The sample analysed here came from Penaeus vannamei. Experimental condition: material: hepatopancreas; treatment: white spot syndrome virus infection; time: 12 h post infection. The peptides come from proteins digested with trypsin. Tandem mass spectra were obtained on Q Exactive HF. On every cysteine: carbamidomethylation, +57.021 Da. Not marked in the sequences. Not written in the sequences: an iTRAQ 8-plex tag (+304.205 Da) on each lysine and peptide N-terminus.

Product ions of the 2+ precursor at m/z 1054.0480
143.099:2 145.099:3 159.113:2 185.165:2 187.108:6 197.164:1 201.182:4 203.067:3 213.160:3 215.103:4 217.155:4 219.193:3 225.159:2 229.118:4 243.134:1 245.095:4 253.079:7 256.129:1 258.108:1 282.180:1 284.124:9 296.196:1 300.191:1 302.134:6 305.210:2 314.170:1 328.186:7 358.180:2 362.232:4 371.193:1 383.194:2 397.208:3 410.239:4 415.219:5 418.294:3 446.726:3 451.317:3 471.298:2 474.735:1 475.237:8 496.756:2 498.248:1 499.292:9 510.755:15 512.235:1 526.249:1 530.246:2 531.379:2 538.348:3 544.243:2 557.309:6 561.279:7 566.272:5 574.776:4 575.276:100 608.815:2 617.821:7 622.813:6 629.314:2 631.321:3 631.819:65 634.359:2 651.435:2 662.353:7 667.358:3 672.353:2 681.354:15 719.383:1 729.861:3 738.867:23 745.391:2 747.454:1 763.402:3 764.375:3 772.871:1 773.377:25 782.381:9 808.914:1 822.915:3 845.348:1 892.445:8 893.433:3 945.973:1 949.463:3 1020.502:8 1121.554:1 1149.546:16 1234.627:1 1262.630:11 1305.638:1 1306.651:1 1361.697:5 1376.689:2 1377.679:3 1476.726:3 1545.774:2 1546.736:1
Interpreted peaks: internal SV-CO at 159.113; internal LV-CO at 185.165; internal SV at 187.108; internal DS at 203.067; internal LV at 213.160; internal VD at 215.103; y2 at 217.155; internal LD at 229.118; internal EL at 243.134; internal EGA at 258.108; internal SVL-H2O at 282.180; internal VDS-H2O at 284.124; internal SVL at 300.191; internal VDS at 302.134; tag ion at 305.210; y3-H2O at 314.170; internal LVD at 328.186; b1 at 362.232; internal GAEL at 371.193; internal LVDS at 415.219; a2 at 471.298; b2 at 499.292; b8-H2O^2+ at 566.272; b8^2+ at 575.276; b9-H2O^2+ at 622.813; b9^2+ at 631.819; a3 at 634.359; b3 at 662.353; b10-H2O^2+ at 672.353; b10^2+ at 681.354; b11-H2O^2+ at 729.861; b11^2+ at 738.867; b4-H2O at 745.391; b4 at 763.402; b12-H2O^2+ at 773.377; b12^2+ at 782.381; b13-H2O^2+ at 822.915; b5 at 892.445; b15^2+ at 945.973; b6 at 949.463; b7 at 1020.502; a8 at 1121.554; b8 at 1149.546; a9 at 1234.627; b9 at 1262.630; b10 at 1361.697; b11 at 1476.726
Sequence: GHYTEGAELVDSVLDVV
Reliability: 0.99
Calculated monoisotopic mass: 2106.0788 Da
Precursor error: +1.3 ppm
Bonds covered: 13 of 16